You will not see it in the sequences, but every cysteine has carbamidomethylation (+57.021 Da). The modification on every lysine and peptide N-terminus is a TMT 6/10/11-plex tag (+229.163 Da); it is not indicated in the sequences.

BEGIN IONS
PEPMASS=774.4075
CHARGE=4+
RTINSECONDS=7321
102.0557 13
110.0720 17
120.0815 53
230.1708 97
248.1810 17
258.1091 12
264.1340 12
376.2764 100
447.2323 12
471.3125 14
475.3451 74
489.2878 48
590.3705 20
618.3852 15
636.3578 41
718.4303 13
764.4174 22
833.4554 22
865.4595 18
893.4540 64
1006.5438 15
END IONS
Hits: {"ASTFQELSELNEQILDTLDQDVK": 0.90}
Mods: only the fixed ones | Formula: C129[13C]8H222N30[15N]2O48 | Theoretical neutral mass: 3093.6123 Da | Precursor mass error: -3.7 ppm | Bond coverage: 10 of 22 | Protein match: Uncharacterized protein col6a3 isoform X1 (col6a3, A0AC58GGD6) | Residues: 12371-12393 | Protein's organism: Danio rerio | Precursor neutral mass: 3093.601 Da | Residues whose order the peaks leave open: A1-T3, S8-L18
Fragment ions: {"376.2764": "y1", "230.1708": "whole tag", "475.3451": "y2", "893.4540": "b6", "120.0815": "F immonium", "489.2878": "b3", "636.3578": "b4", "764.4174": "b5", "833.4554": "y5", "590.3705": "y3", "865.4595": "a6", "1006.5438": "b7", "718.4303": "y4", "102.0557": "E immonium", "258.1091": "int QE"}

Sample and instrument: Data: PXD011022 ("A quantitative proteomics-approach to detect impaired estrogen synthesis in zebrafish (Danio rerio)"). Organism: Danio rerio. The sample: material: testis; time: 21 days exposure. Digested with trypsin. Acquired on Q Exactive.